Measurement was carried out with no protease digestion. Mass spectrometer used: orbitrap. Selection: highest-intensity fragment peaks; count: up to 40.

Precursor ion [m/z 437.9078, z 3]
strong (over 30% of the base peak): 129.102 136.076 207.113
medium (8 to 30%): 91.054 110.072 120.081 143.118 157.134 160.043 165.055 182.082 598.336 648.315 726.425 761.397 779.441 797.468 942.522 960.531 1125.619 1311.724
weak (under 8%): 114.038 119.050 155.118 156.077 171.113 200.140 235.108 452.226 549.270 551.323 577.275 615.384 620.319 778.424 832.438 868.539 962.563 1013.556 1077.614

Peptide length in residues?
Residue count: 12.

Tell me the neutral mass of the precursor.
It is 1310.702 Da, since (m/z − 1.00728) × 3 gives that value.

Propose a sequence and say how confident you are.
AYARDALAKAVY (99%)

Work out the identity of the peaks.
* 136.076 = imm. Y
* 207.113 = a2
* 182.082 = y1
* 960.531 = b9
* 143.118 = internal AV-28
* 648.315 = b6
* 942.522 = b9-18
* 761.397 = b7
* 1077.614 = y10
* 577.275 = b5
* 551.323 = y5
* 171.113 = internal AV
* 832.438 = b8
* 200.140 = internal AK
* 620.319 = a6
* 235.108 = b2
* 1013.556 = b10-18

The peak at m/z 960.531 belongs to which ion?
It is b9 at m/z 960.531: the first 9 residues (AYARDALAK), charge 1+.